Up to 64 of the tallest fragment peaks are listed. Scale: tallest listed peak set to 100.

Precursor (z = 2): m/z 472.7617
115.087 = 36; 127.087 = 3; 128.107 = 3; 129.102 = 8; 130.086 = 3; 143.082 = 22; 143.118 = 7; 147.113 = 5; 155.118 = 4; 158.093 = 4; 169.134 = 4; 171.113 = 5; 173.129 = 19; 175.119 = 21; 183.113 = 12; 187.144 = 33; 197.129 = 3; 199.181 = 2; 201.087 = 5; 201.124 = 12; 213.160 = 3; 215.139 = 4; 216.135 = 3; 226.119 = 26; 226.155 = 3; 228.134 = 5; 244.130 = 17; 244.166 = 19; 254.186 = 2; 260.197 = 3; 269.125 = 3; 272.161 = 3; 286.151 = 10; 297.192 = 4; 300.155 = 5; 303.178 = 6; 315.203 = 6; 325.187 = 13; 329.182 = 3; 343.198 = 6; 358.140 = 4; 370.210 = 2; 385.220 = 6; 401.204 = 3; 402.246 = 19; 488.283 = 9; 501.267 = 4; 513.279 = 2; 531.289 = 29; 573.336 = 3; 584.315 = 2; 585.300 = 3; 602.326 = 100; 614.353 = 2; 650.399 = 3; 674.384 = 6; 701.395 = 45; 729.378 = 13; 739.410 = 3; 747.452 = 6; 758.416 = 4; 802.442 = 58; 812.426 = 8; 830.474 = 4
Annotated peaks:
y1 +R	175.119
y2 +Q	303.178
y3 +V	402.246
y4 +E	531.289
y5 +A	602.326
y6 +V	701.395
y7 +T	802.442
b1 +[+43.0058]-V	143.082
b2 +T	244.130
b3 +V	343.198
y1-17	158.093
y2-17	286.151
y3-17	385.220
y4-18	513.279
y5-18	584.315
y5-17	585.300
b2-18	226.119
b3-18	325.187
a1	115.087
a2	216.135
a3	315.203
internal-VA-28	143.118
internal-VA	171.113
internal-TV-28	173.129
internal-TV-18	183.113
internal-AE	201.087
internal-TV	201.124
internal-VQ	228.134
internal-TVA	272.161
internal-VAE	300.155
internal-TVAE	401.204
Candidates:
1) [+43.0058]-VTVAEVQR - 0.99
Modifications: carbamylation on the N-terminus; Error: +0.2 ppm; Matched intensity: 74%; Bond coverage: 7 of 7; Precursor neutral mass: 943.509 Da

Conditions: The sample comes from Homo sapiens. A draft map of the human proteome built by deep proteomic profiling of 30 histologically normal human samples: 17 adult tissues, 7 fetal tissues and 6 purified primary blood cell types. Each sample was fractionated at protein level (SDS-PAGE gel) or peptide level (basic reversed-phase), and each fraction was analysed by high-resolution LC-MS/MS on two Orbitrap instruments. Recorded for this sample: clinical group: histologically normal; time: fetal; material: placenta; extract: basic reversed-phase peptide fractionation; method: basic reversed-phase fractionation, LTQ Orbitrap Elite; fraction: 11. The digestion used trypsin. Peptides were fragmented with HCD.